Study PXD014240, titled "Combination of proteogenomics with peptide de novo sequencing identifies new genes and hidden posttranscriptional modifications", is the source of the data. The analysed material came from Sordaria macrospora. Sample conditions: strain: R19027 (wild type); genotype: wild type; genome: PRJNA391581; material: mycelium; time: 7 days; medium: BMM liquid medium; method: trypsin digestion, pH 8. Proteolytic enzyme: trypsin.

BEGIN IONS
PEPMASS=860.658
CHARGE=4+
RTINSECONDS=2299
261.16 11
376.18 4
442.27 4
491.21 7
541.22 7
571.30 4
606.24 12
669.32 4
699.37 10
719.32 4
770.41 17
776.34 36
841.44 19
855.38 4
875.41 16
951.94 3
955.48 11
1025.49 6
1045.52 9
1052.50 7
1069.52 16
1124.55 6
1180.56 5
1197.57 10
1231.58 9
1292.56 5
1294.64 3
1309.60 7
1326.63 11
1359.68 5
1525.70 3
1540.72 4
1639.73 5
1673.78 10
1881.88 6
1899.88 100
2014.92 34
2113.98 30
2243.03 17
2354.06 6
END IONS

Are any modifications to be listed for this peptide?
No, none to report.

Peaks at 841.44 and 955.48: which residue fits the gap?
The spacing comes out at 114.04. That corresponds to asparagine (N), residue mass 114.04.

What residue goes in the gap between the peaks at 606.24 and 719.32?
The peaks are 113.08 apart, matching leucine or isoleucine (L/I) with residue mass 113.08.

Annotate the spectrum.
{"y2": 261.16, "y3": 376.18, "b4": 442.27, "y4": 491.21, "internal PEAQD": 541.22, "b5": 571.30, "y5": 606.24, "internal PEAQDK": 669.32, "b6": 699.37, "y6": 719.32, "b7": 770.41, "y7": 776.34, "b8": 841.44, "y8": 875.41, "b9": 955.48, "y10": 1045.52, "b10-NH3": 1052.50, "b10": 1069.52, "b11-NH3": 1180.56, "y12": 1231.58, "b12-NH3": 1309.60, "b12": 1326.63, "y13": 1359.68, "b14": 1540.72, "y18-H2O": 1881.88, "y18": 1899.88, "y19": 2014.92, "y20": 2113.98, "y21": 2243.03, "y22-NH3": 2354.06}

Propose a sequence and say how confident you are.
KLAEEQAANNQEVDPEAQDKGEGLVGIDDDNK
Reliability: 0.99

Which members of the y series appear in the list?
y2, y3, y4, y5, y6, y7, y8, y10, y12, y13, y18, y19, y20 and y21.